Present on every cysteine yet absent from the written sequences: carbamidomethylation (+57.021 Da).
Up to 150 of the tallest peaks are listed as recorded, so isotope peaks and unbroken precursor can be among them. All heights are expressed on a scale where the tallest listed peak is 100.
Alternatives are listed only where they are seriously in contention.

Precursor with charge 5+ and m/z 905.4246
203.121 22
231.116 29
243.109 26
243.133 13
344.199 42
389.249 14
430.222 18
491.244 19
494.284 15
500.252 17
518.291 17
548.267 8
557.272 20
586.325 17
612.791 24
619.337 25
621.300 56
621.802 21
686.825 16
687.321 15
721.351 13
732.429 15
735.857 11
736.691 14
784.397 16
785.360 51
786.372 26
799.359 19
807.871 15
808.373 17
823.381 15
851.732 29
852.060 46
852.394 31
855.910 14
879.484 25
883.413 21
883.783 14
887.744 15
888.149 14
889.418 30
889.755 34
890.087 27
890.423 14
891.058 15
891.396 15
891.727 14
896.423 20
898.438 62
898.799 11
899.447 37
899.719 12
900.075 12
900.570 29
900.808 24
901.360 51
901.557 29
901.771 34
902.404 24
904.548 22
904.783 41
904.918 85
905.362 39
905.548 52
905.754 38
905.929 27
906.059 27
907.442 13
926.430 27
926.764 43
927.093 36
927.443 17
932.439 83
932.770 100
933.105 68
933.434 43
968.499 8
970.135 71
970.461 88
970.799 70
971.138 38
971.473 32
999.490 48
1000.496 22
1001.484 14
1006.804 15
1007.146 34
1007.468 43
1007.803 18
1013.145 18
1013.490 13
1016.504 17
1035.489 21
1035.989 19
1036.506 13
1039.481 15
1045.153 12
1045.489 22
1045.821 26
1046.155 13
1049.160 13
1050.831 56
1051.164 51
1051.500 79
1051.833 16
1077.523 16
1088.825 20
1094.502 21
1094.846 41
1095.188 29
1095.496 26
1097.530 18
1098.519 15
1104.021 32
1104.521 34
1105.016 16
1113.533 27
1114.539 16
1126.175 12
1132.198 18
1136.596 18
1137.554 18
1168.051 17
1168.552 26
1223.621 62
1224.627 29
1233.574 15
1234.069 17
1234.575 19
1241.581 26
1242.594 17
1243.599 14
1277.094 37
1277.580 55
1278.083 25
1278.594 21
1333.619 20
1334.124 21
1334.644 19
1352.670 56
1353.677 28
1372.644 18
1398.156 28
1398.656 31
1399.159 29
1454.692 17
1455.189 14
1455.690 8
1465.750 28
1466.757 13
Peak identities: int NQ 243.109, int EL 243.133, b3 430.222, b8-H2O++ 491.244, y3 494.284, b8++ 500.252, b9-H2O++ 548.267, b9++ 557.272, b10-NH3++ 612.791, b10++ 621.300, b10++ M+1 621.802, b11++ 686.825, b11++ M+1 687.321, y11++ 721.351, b6 785.360, b13-NH3++ 799.359, b13++ 807.871, b13++ M+1 808.373, y20+++ 851.732, y20+++ M+1 852.060, y20+++ M+2 852.394, b14-NH3++ 855.910, y21+++ 889.418, y21+++ M+1 889.755, y21+++ M+2 890.087, y21+++ M+3 890.423, b7 898.438, b7 M+1 899.447, y22+++ 932.439, y22+++ M+1 932.770, y22+++ M+2 933.105, y22+++ M+3 933.434, y23+++ 970.135, y23+++ M+1 970.461, y23+++ M+2 970.799, y23+++ M+3 971.138, b8 999.490, b8 M+1 1000.496, y16++ 1035.489, y16++ M+1 1035.989, y25+++ 1050.831, y25+++ M+1 1051.164, y25+++ M+2 1051.500, y25+++ M+3 1051.833, b18++ 1094.502, y17-NH3++ 1095.496, y17++ 1104.021, y17++ M+1 1104.521, y17++ M+2 1105.016, b9 1113.533, b9 M+1 1114.539, y18++ 1168.051, y18++ M+1 1168.552, y19++ 1233.574, y19++ M+1 1234.069, y19++ M+2 1234.575, b10 1241.581, b10 M+1 1242.594, b10 M+2 1243.599, y20++ 1277.094, y21++ 1333.619, y21++ M+1 1334.124, b11 1372.644, y22++ 1398.156, y22++ M+1 1398.656, y22++ M+2 1399.159, y23++ 1454.692, y23++ M+1 1455.189, y23++ M+2 1455.690
Call: CLRPEELTNQMNQIEISMQHEQLEESFQELVEDYRR at M+1, leaning, 75% or CLRPEELTNQMNQ(deam)IEISMQHEQLEESFQELVEDYRR, doubtful, 5% or CLRPEELTNQMN(deam)QIEISMQHEQLEESFQELVEDYRR, doubtful, 5%
Taxon: Homo sapiens
Precursor neutral mass: 4522.087 Da (M+1 peak)

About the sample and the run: Derived from Homo sapiens. Experimental condition: material: cell lysate tryptic digest; method: 1D RP UHPLC-MS/MS, 480 min gradient. Proteins were digested with trypsin. Frag. method: HCD.